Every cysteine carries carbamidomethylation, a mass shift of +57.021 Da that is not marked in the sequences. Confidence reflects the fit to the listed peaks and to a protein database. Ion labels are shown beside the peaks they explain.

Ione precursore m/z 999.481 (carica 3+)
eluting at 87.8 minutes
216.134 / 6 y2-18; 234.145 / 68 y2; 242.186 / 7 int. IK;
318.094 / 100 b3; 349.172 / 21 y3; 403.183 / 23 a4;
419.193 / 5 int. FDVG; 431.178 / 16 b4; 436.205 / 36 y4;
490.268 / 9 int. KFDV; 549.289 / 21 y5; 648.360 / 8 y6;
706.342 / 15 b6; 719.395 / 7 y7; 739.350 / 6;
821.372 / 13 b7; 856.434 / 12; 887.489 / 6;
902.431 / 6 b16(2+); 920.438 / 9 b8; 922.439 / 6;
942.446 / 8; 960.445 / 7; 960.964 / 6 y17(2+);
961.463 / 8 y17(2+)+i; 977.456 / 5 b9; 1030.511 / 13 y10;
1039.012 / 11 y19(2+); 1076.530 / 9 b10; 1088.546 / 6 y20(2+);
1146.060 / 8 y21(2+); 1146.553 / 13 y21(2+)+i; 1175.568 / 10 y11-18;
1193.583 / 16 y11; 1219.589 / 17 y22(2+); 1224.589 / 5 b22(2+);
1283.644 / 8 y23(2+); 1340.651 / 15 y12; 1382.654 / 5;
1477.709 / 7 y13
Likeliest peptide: SDDIKFDVGVVENTHFYSSHAVISN[Deamidated]SK (very strong)
Modified residues: deamidation on N25; Elemental formula: C132H198N34O46; Calculated mass: 2995.4199 Da; Matched intensity: 92%; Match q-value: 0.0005; Observed mass: 2995.421 Da; Residues whose order the peaks leave open: S1-D3, V11-T14, S18-H20, S26-K27

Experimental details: The sample was taken from Bombyx mori. The proteins had been digested by trypsin. Mass spectrometer: Orbitrap Exploris 480. Fragmentation method: HCD.